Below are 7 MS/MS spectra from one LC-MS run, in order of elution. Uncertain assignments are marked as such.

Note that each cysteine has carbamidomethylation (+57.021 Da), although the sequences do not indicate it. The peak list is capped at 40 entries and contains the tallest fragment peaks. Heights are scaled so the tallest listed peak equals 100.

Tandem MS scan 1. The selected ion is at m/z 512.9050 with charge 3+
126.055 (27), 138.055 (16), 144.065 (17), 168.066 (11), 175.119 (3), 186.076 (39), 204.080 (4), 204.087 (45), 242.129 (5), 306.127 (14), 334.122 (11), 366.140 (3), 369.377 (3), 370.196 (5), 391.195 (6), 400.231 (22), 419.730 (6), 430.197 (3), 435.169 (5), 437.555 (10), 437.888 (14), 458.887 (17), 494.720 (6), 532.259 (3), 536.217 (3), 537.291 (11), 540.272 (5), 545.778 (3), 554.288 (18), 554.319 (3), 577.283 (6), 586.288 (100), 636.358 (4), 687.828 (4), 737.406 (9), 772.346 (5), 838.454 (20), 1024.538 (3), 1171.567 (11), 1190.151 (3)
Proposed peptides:
#1 M(ox)WTTVHPGAR with O-linked sugar of composition HexNAc1Hex1 (+365.132 Da); the site is not settled - 90%
Fragment matches: oxonium HexNAc fragment 138.055 | oxonium HexNAc fragment 144.065 | oxonium HexNAc-2H2O 168.066 | y(1) 175.119 | oxonium HexNAc-H2O 186.076 | oxonium HexNAc 204.087 | a(2) 306.127 | b(2) 334.122 | oxonium HexHexNAc 366.140 | Y0+++ 391.195 | y(4) 400.231 | y(8)++ 419.730 | b(3) 435.169 | Y1+++ 458.887 | b(4) 536.217 | y(5) 537.291 | Y0++ 586.288 | y(6) 636.358 | Y1++ 687.828 | y(7) 737.406 | b(6) 772.346 | y(8) 838.454 | y(9) 1024.538 | Y0 1171.567

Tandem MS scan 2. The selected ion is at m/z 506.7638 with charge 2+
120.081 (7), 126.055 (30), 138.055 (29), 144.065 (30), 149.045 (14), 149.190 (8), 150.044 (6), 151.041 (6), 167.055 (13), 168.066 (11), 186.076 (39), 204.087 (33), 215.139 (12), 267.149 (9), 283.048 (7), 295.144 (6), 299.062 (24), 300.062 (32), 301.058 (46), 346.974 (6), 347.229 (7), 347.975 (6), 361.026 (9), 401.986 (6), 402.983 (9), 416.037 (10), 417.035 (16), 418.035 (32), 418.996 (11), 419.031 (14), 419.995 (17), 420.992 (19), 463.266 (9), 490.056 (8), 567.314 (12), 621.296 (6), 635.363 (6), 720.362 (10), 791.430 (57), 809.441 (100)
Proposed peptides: not identified

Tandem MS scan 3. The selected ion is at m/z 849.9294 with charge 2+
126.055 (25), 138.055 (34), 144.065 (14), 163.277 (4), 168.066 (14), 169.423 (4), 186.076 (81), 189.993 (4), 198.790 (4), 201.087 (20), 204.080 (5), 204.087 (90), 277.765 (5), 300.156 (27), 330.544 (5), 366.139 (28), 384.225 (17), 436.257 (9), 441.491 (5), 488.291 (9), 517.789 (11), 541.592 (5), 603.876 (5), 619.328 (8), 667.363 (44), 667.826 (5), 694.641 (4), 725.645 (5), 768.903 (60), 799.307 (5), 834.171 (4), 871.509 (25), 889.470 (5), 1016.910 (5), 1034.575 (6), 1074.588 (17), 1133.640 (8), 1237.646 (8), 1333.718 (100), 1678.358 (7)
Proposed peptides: not identified

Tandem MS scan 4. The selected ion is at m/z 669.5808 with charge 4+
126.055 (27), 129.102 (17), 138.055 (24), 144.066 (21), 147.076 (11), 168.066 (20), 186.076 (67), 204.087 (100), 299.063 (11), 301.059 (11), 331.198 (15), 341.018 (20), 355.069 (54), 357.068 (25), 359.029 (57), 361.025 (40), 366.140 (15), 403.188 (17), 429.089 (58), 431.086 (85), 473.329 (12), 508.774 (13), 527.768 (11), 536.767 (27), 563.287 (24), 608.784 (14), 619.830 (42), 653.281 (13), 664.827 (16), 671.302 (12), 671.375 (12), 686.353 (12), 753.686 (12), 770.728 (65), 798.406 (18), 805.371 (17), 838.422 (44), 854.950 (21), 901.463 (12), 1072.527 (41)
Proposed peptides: unidentified

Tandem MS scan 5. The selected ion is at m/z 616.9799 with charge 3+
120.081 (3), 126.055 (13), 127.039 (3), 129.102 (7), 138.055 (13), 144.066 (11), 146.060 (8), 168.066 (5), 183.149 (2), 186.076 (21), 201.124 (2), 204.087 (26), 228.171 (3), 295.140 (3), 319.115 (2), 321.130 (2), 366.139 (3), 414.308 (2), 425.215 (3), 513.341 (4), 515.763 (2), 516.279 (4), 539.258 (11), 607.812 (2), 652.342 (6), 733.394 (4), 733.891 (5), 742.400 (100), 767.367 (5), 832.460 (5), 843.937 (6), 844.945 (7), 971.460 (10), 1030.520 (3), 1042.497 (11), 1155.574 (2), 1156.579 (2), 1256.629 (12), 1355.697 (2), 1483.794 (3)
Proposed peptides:
#1 KVTIAGFDLNSYR, carrying O-linked sugar of composition HexNAc1Hex1 (+365.132 Da) at an undetermined site - 90%
Fragment matches: immonium F 120.081 | oxonium HexNAc fragment 138.055 | oxonium HexNAc fragment 144.066 | oxonium HexNAc-2H2O 168.066 | oxonium HexNAc-H2O 186.076 | internal VT 201.124 | oxonium HexNAc 204.087 | b(2) 228.171 | oxonium HexHexNAc 366.139 | y(3) 425.215 | b(5) 513.341 | y(4) 539.258 | y(5) 652.342 | Y0++ 742.400 | y(6) 767.367 | b(8) 832.460 | Y1++ 843.937 | y(8) 971.460 | y(9) 1042.497 | y(10) 1155.574 | y(10) 13C 1156.579 | y(11) 1256.629 | y(12) 1355.697 | Y0 1483.794

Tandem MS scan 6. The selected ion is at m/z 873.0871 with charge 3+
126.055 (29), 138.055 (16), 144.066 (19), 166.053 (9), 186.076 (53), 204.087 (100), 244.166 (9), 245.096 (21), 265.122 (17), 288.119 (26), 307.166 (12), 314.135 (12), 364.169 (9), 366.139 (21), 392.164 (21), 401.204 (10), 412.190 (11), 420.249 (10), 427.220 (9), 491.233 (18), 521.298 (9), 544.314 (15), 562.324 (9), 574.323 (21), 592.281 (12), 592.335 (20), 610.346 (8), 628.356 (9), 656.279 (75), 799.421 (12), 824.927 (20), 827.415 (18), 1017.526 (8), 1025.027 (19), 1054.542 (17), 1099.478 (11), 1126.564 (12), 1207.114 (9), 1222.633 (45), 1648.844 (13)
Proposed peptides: not identified

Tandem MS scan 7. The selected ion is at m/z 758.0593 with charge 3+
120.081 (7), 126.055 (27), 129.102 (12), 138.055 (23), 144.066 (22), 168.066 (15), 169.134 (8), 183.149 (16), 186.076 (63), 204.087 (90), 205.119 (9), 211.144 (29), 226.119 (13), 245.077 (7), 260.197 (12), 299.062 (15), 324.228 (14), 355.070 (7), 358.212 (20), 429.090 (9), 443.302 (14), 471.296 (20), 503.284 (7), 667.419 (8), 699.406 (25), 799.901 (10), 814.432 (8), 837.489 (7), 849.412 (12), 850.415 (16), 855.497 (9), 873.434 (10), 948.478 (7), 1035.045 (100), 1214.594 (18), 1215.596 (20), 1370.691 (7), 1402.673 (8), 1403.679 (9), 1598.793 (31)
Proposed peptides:
#1 IPIFPVSTPSSEDPVAGDIK with O-linked sugar of composition HexNAc1 (+203.079 Da) (unlocalised) - 90%
Fragment matches: immonium F 120.081 | y(1)-H2O 129.102 | oxonium HexNAc fragment 138.055 | oxonium HexNAc fragment 144.066 | oxonium HexNAc-2H2O 168.066 | a(2) 183.149 | oxonium HexNAc-H2O 186.076 | oxonium HexNAc 204.087 | b(2) 211.144 | internal ED 245.077 | y(2) 260.197 | b(3) 324.228 | internal PIF 358.212 | a(4) 443.302 | b(4) 471.296 | y(5) 503.284 | b(6) 667.419 | y(7) 699.406 | y(16)++ 799.901 | y(8) 814.432 | b(8)-H2O 837.489 | b(8) 855.497 | y(17)++ 873.434 | Y0++ 1035.045 | y(12) 1214.594 | y(12) 13C 1215.596 | b(13) 1370.691 | y(14) 1402.673 | y(14) 13C 1403.679 | y(16) 1598.793

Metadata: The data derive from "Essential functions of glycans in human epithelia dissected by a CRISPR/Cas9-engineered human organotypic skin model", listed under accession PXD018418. The sample originates from Homo sapiens. Cell lysis in RapiGest, reduction/alkylation, trypsin/chymotrypsin/Glu-C digestion, C18 cleanup, neuraminidase, Jacalin LWAC enrichment of O-GalNAc glycopeptides, high-pH reversed-phase fractionation; Orbitrap Fusion Lumos with ETD/HCD. The sample: run type: fraction series; strain: N/TERT-1 keratinocytes; material: cells; medium: Keratinocyte Serum-free Medium; extract: Jacalin LWAC O-GalNAc glycopeptide enrichment after neuraminidase; fraction: high pH fraction 4. Protease used: trypsin. The mass spectrometer used for acquisition was Orbitrap Fusion Lumos.